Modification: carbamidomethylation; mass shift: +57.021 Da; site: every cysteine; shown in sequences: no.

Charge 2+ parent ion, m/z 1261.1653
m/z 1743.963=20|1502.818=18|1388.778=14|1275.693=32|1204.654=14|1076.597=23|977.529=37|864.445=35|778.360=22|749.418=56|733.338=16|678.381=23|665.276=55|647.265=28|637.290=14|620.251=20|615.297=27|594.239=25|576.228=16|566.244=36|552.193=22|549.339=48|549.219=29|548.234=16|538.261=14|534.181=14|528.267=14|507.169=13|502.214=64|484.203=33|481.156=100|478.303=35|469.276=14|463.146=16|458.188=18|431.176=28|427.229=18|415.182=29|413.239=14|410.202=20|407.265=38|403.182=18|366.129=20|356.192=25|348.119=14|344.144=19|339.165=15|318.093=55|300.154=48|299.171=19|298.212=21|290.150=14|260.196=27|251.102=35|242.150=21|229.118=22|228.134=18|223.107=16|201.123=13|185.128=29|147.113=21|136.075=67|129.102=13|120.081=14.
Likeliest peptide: YSDDIAILQNLAQVLDAEAAFLK
Match confidence: near certain
Bond coverage: 20 of 22
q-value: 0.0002
Protein match: Lipoprotein (TDE_2390, Q73JM7)
Organism: Treponema denticola
Observed mass: 2520.316 Da
Residues the ladder does not order: Y1-S2, L8-Q9
Assigned peaks: b4 = 481.156 | Y immonium = 136.075 | y7 = 749.418 | internal-SDD = 318.093 | b6 = 665.276 | y5 = 549.339 | internal-DIA = 300.154 | y3 = 407.265 | y9 = 977.529 | a5 = 566.244 | y4 = 478.303 | y8 = 864.445 | b2 = 251.102 | y12 = 1275.693 | internal-DDIA = 415.182 | internal-IA = 185.128 | b6-H2O = 647.265 | internal-SDDI = 431.176 | y2 = 260.196 | internal-LQN = 356.192 | b5 = 594.239 | y10 = 1076.597 | y6 = 678.381 | b7 = 778.360 | internal-DI = 229.118 | internal-IAI = 298.212 | y1 = 147.113 | internal-LQ = 242.150 | y16 = 1743.963 | b3 = 366.129 | internal-NLA = 299.171 | internal-DDI = 344.144 | internal-NL = 228.134 | y14 = 1502.818 | internal-QNLA = 427.229 | a2 = 223.107 | b5-H2O = 576.228 | b4-H2O = 463.146 | internal-AAF = 290.150 | y11 = 1204.654 | y13 = 1388.778 | F immonium = 120.081 | b3-H2O = 348.119 | internal-ILQN = 469.276 | internal-DIAI = 413.239 | internal-DI-CO = 201.123 | y1-H2O = 129.102

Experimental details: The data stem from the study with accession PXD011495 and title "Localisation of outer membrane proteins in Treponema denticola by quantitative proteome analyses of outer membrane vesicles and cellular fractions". The origin of the sample is Treponema denticola ATCC 35405. Sample details: strain: ATCC 35405. The digestion used trypsin. Measured on Q Exactive.